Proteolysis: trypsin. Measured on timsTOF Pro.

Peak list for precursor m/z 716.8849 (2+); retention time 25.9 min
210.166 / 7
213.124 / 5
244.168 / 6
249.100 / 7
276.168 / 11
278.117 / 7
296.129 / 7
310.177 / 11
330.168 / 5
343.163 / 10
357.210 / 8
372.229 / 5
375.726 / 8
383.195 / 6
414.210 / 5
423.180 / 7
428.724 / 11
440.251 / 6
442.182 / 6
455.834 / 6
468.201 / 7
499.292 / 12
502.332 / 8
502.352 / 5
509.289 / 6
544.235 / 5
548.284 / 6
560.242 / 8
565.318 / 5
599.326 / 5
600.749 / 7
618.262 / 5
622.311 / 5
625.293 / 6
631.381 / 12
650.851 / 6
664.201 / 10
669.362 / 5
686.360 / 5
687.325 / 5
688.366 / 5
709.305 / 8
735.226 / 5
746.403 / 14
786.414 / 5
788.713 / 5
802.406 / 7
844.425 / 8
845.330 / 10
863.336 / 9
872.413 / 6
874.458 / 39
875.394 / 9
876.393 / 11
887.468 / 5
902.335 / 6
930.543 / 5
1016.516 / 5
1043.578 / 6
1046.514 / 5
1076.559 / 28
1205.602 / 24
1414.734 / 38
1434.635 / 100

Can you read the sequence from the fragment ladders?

The precursor is at m/z 716.8849, its charge is 2+, and its neutral mass is 1431.755 Da.

With water plus a proton (19.018) as the starting point, the y ladder from the C-terminus reads:
y2 276.168: +257.150 = maybe E + K, or R + T; order not shown
y4 502.332: +226.164 = tentatively L/I + L/I
y5 631.381: +129.049 = E
y6 746.403: +115.022 = D
y7 874.458: +128.055 = Q
y9 1076.559: +202.101 = tentatively T + T
y10 1205.602: +129.043 = E
What is left from the last y ion to MH+: 227.16 = maybe K + V; order not shown

Start at 1.007 (a proton) and follow the b series from the N-terminus:
b(n) 357.210: +356.203 = a stretch of undetermined residues
b(n) 802.406: +445.196 = a stretch of undetermined residues

From these steps alone: [227.16 Da]E[202.101 Da]QDE[226.164 Da][257.150 Da].

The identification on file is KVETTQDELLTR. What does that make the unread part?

227.16 = KV (calculated 227.163)
202.101 = TT (calculated 202.095)
226.164 = LL (calculated 226.168)
257.150 = TR (calculated 257.149)
Peptide mass: 1431.757 Da (calculated).

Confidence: near certain, 99%
Annotation:
276.168 → y2
330.168 → int. VET
357.210 → b3
372.229 → y3-NH3
428.724 → y7-H2O++
440.251 → b4-H2O
502.332 → y4
631.381 → y5
669.362 → b6-H2O
746.403 → y6
802.406 → b7
874.458 → y7
1076.559 → y9
1205.602 → y10